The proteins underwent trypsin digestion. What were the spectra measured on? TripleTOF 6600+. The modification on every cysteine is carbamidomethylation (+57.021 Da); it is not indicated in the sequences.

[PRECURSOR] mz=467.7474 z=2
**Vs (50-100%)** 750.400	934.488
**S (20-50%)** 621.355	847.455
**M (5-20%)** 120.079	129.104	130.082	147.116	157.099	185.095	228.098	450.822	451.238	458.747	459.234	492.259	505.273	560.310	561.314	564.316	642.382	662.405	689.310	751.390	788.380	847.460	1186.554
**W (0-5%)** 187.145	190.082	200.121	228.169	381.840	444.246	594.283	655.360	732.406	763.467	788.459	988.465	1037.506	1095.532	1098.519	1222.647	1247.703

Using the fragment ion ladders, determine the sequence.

The neutral mass is 933.480 Da for the 2+ precursor at m/z 467.7474.

y ladder from the C-terminus, baseline water + proton = 19.018:
y 621.355: +602.337 = an unread stretch
y 750.400: +129.045 = E
y 847.455: +97.055 = P
Mass difference, last y ion to MH+: 87.03 = S

Start at 1.007 (a proton) and follow the b series from the N-terminus:
b 689.310: +688.303 = an unread stretch
b 788.380: +99.070 = V
Step from the final b ion to the whole peptide (MH+ - H2O): 128.10 = K

Between the cleavages of b 689.310 and y 621.355, by the precursor mass: 375.17 = an unread stretch

Sequence with mass gaps: SPE<gap 375.17>VK.

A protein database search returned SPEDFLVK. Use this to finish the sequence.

- DFL: calculated 375.179, observed 375.17
Total: 933.481 Da calculated, 933.480 Da from the precursor.

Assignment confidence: 99%
Assigned peaks:
y5: 621.355
y6: 750.400
y7: 847.455
b6: 689.310
b7: 788.380
y2-18: 228.169
a2: 157.099
p-18^2+: 458.747
p-17^2+: 459.234
p: 934.488
F immonium: 120.079